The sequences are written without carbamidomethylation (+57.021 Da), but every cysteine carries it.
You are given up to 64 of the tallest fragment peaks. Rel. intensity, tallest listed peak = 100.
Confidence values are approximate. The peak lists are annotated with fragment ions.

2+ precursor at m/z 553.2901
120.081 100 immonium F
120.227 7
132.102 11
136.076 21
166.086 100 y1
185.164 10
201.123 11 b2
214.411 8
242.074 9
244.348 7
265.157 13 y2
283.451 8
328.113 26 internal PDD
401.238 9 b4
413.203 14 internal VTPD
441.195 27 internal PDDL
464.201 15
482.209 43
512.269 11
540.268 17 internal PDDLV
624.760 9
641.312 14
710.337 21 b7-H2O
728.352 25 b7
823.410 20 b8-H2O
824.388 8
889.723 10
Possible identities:
- LSVTPDDLVF (high)
Modified residues: none | Elemental formula: C51H80N10O17 | Calculated mass: 1104.5703 Da | Cleavages seen: 5 of 9 | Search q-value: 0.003 | Stretches of unproven order: L1-S2, V3-T4, P5-D7

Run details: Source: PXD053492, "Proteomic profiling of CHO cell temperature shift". Species sampled: Cricetulus griseus. Conditions of this sample: strain: CHO-K1 (monoclonal antibody producing); material: cells; medium: SFM-II; treatment: temperature shift to 31 °C. Digested with trypsin. The mass spectrometer used was Orbitrap Eclipse, with HCD as the fragmentation method.